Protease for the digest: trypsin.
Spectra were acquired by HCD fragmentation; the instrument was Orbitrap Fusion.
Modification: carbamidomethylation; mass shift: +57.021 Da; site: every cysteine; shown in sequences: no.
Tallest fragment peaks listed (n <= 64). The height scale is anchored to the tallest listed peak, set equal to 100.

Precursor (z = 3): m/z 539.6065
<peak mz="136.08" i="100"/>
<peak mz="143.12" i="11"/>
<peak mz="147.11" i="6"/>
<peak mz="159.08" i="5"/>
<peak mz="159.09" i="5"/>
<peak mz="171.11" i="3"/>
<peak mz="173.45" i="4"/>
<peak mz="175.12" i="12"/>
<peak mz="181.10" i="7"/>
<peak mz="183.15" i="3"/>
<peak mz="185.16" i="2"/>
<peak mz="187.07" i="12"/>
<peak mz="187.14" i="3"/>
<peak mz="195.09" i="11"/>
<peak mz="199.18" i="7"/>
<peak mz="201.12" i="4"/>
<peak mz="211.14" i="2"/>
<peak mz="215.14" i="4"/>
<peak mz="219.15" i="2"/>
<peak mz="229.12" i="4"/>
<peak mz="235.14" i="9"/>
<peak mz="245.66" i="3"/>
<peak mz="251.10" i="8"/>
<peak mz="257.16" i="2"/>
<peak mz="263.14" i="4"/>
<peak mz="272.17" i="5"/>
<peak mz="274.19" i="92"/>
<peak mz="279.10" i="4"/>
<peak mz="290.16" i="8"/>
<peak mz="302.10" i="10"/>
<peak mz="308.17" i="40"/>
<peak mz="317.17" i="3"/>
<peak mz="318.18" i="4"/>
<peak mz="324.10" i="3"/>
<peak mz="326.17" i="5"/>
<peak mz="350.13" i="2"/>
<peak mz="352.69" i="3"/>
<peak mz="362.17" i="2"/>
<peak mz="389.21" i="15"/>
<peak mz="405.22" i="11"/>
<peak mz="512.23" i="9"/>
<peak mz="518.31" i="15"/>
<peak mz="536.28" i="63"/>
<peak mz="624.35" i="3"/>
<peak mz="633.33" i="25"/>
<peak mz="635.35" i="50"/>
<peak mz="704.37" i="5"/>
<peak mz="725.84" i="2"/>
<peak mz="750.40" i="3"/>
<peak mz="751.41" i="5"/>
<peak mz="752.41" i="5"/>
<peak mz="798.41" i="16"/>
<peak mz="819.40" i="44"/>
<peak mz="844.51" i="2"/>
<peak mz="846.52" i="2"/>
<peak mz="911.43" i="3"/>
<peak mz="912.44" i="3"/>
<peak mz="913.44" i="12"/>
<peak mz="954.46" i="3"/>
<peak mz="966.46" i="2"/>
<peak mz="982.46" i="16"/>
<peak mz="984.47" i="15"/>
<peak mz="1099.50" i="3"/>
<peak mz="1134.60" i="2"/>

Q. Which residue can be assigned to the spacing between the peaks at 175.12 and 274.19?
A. The distance between the peaks is 99.07, which fits the residue mass of valine (V), 99.07.

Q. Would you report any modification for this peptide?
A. No, none.

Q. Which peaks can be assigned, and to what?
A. 175.12 = y1+, 274.19 = y2+, 389.21 = y3+, 536.28 = y4+, 635.35 = y5+, 318.18 = y5++, 798.41 = y6+, 913.44 = y7+, 984.47 = y8+, 1099.50 = y9+, 195.09 = b2+, 308.17 = b3+, 405.22 = b4+, 518.31 = b5+, 633.33 = b6+, 317.17 = b6++, 704.37 = b7+, 352.69 = b7++, 819.40 = b8+, 982.46 = b9+, 257.16 = y2-NH3+, 966.46 = y8-H2O+, 290.16 = b3-H2O+, 954.46 = a9+, 143.12 = internal-GI-CO, 159.08 = internal-DA-CO, 171.11 = internal-GI, 183.15 = internal-IP-CO, 187.07 = internal-DA, 201.12 = internal-ID-CO, 211.14 = internal-IP, 229.12 = internal-ID, 235.14 = internal-YV-CO, 251.10 = internal-DY-CO, 263.14 = internal-YV, 279.10 = internal-DY, 302.10 = internal-DAD, 326.17 = internal-PID, 350.13 = internal-ADY, 362.17 = internal-VFD, 512.23 = internal-PIDAD, 136.08 = imm(Y)

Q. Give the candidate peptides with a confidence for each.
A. HGIPIDADYVFDVR, almost certain

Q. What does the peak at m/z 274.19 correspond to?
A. m/z 274.19: y2+, the last 2 residues (VR), charge 1+.

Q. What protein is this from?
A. RNase adapter protein RapZ (rapZ, P0A896), residues 171 to 184.

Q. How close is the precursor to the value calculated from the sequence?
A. Calculated m/z: 539.6071; error: -1.1 ppm.

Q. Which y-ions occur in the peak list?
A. y1, y2, y3, y4, y5, y6, y7, y8 and y9.